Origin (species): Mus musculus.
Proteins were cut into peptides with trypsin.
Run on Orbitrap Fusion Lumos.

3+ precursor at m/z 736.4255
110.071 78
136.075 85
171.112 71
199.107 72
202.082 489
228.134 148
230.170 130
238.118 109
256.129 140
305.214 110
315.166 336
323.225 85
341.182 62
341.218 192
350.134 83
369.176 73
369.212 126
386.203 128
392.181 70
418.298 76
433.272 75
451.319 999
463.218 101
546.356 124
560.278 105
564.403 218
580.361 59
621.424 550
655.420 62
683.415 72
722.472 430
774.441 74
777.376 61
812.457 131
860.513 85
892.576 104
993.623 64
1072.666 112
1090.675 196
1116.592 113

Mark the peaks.
451.319 (y1); 621.424 (y3); 202.082 (b2); 722.472 (y4); 315.166 (b3); 564.403 (y2); 1090.675 (y8); 341.218 (IVQ internal); 228.134 (NL internal); 256.129 (PTG internal); 386.203 (b4); 369.212 (LPTG internal); 1072.666 (y8-18); 305.214 (cleaved tag); 238.118 (PTG-18 internal); 892.576 (y6); 463.218 (LAYD internal); 136.075 (Imm-Y); 350.134 (AYD internal); 369.176 (b4-17); 199.107 (PT internal); 171.112 (GL internal); 392.181 (YDI internal); 993.623 (y7); 777.376 (b7)

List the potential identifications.
SNLAYDIVQLPTGLTGIK[TMTpro]
Assignment confidence: 0.99

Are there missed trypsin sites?
No site was missed.

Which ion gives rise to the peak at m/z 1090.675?
mz=1090.675; ion=y8; description=the last 8 residues (PTGLTGIK), charge 1+